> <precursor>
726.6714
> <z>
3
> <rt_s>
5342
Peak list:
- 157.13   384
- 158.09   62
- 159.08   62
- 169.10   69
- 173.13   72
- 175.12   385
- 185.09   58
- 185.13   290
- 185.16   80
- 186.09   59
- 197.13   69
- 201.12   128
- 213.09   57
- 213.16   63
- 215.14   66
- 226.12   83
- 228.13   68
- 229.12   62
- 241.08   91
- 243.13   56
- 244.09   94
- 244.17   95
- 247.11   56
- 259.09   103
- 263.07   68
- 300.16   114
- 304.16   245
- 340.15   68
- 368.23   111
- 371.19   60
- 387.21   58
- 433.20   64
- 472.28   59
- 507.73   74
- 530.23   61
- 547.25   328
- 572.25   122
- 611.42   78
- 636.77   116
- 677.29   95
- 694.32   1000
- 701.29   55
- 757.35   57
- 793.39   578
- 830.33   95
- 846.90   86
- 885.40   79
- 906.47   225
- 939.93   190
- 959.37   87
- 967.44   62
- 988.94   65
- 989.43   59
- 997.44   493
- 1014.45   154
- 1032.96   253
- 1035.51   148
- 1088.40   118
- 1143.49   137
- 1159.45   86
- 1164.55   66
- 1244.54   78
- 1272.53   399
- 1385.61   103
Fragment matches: 157.13 is a2 | 158.09 is y1-NH3 | 175.12 is y1 | 185.13 is b2 | 185.16 is internal-LV-CO | 213.16 is internal-LV | 215.14 is internal-EL-CO | 241.08 is internal-EE-H2O | 243.13 is internal-EL | 244.09 is internal-DQ | 259.09 is internal-EE | 300.16 is b3 | 304.16 is y2 | 371.19 is b4 | 433.20 is y3 | 507.73 is b9++ | 530.23 is y4-NH3 | 547.25 is y4 | 572.25 is b10++ | 636.77 is b11++ | 677.29 is y5-NH3 | 694.32 is y5 | 757.35 is b7 | 793.39 is y6 | 846.90 is y13++ | 885.40 is b8 | 906.47 is y7 | 939.93 is y15++ | 997.44 is y16++ | 1014.45 is b9 | 1032.96 is y17++ | 1035.51 is y8 | 1143.49 is b10 | 1164.55 is y9 | 1244.54 is a11 | 1272.53 is b11 | 1385.61 is b12
Assignment: LADADRDQEEELVFNEER (99%)
Elemental formula: C90H140N26O37 | Calculated mass: 2176.9873 Da | Error: +2.3 ppm | Share of listed intensity explained: 78% | Backbone bonds with an ion: 16 of 17 | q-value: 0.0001 | Observed mass: 2176.992 Da

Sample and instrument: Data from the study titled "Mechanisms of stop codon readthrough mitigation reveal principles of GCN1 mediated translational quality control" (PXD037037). The study covers Caenorhabditis elegans and Homo sapiens. Digested with trypsin. The instrument in this experiment was Q Exactive HF; ions were fragmented by HCD.